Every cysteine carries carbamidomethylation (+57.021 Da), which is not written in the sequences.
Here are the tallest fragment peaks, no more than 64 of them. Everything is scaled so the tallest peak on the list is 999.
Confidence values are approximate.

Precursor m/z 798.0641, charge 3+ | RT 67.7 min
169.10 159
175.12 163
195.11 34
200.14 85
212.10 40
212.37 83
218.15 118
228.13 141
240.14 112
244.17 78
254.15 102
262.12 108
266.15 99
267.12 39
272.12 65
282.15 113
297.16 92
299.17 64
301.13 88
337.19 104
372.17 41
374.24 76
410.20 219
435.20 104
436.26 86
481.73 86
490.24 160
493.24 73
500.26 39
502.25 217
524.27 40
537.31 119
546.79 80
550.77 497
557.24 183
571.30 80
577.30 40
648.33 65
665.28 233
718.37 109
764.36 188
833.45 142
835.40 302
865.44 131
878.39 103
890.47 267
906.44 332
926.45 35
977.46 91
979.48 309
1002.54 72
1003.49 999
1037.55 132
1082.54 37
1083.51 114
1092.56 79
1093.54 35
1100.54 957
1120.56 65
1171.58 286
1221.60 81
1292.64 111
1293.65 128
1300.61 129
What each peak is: no assignments
Peptide call: unidentified
Observed mass: 2391.170 Da

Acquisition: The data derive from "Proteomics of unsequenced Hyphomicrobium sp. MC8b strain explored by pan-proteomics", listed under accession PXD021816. Taxon: Hyphomicrobium sp. MC8b. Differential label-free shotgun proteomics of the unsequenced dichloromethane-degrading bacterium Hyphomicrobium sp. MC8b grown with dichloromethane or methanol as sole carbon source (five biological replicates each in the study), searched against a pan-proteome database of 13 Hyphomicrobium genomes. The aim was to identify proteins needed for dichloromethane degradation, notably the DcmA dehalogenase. Conditions of this sample: strain: MC8b; material: cells; medium: mineral minimal medium; time: exponential phase; genome: PRJEB40967. Proteins were cut into peptides with trypsin. The experiment used Q Exactive HF as its mass spectrometer.